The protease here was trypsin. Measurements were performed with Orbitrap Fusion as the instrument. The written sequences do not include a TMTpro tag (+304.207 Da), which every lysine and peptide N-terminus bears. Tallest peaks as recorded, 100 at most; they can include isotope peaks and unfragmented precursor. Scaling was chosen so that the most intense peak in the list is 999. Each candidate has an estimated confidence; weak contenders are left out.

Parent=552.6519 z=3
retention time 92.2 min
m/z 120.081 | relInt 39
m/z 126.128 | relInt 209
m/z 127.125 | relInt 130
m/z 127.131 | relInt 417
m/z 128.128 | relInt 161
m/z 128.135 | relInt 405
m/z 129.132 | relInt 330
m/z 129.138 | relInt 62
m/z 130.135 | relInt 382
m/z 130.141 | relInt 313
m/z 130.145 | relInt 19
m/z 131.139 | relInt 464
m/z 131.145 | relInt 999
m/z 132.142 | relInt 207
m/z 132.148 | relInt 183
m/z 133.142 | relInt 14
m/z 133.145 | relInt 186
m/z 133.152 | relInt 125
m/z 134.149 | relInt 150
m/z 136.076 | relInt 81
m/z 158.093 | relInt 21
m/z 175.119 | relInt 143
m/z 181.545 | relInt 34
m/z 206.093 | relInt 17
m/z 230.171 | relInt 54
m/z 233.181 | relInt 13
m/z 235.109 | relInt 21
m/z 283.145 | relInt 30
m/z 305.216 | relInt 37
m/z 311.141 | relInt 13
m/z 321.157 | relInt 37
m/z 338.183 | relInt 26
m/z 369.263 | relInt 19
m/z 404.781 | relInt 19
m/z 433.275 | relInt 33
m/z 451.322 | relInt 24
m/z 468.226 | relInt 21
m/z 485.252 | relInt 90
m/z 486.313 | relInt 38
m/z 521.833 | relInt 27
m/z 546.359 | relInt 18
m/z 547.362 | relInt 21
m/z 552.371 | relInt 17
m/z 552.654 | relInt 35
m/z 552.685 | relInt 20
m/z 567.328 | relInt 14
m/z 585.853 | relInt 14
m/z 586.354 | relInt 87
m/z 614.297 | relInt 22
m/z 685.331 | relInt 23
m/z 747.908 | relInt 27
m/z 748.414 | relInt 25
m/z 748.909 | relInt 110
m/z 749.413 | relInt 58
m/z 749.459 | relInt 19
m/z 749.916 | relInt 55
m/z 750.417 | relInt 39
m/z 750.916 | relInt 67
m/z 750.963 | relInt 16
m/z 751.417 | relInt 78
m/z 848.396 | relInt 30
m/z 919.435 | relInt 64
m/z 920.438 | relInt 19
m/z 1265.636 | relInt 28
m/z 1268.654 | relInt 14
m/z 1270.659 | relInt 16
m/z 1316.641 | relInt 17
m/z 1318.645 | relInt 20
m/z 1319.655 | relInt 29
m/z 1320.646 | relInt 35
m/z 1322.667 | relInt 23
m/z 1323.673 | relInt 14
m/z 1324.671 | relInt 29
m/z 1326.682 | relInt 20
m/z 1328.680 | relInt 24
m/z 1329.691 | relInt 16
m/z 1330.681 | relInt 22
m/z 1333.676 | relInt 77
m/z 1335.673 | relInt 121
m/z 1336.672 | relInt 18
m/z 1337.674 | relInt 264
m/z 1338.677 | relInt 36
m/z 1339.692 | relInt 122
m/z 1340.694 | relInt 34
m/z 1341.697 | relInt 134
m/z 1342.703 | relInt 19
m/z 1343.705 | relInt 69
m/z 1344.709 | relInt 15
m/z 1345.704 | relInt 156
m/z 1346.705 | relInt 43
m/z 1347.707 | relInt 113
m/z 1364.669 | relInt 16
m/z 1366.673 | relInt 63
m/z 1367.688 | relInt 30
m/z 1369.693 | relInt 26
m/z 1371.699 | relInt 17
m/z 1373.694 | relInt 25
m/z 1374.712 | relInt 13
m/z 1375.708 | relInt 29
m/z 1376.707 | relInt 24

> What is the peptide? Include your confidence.
KAYAEFYR, confident

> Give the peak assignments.
immonium F = 120.081, reporter = 126.128, reporter = 127.125, reporter = 127.131, reporter = 128.128, reporter = 128.135, reporter = 129.132, reporter = 129.138, reporter = 130.135, reporter = 130.141, reporter = 130.145, reporter = 131.139, reporter = 131.145, reporter = 132.142, reporter = 132.148, reporter = 133.142, reporter = 133.145, reporter = 133.152, reporter = 134.149, immonium Y = 136.076, y1-NH3+ = 158.093, y1+ = 175.119, cleaved tag = 305.216, y2-NH3+ = 321.157, y2+ = 338.183, b1++ = 369.263, b2++ = 404.781, y3-NH3+ = 468.226, y3+ = 485.252, b3++ = 486.313, b4++ = 521.833, prec+++ = 552.654, b5++ = 586.354, y4+ = 614.297, y5+ = 685.331, y6+ = 848.396, y7+ = 919.435, y7+ M+1 = 920.438

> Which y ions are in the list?
y1, y2, y3, y4, y5, y6 and y7.